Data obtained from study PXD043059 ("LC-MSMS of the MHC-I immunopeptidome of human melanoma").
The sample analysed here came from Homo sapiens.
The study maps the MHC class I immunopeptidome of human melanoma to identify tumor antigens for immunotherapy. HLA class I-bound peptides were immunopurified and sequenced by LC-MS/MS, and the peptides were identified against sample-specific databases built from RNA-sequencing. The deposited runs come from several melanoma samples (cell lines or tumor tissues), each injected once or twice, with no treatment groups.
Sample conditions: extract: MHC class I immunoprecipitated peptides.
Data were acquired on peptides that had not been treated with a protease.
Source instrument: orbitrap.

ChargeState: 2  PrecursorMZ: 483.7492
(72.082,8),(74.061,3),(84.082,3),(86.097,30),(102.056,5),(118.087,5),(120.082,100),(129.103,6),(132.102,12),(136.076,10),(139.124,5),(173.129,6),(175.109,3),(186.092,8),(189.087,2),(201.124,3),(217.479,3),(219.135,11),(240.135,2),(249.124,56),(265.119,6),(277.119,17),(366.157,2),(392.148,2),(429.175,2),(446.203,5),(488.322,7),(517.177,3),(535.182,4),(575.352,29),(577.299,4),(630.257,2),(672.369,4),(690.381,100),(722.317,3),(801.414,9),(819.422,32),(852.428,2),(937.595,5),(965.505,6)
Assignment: FEDSSRII, firm, 99%
Modified residues: none
Calculated monoisotopic mass: 965.4818 Da
Share of listed intensity explained: 78%
Cleavages seen: 6 of 7
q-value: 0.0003
Organism: Homo sapiens
Neutral mass: 965.484 Da
Identified fragments:
86.097 immonium L/I
102.056 immonium E
120.082 immonium F
132.102 y1
249.124 a2
277.119 b2
392.148 b3
446.203 internal DSSR
488.322 y4
575.352 y5
672.369 y6-H2O
690.381 y6
722.317 b6
801.414 y7-H2O
819.422 y7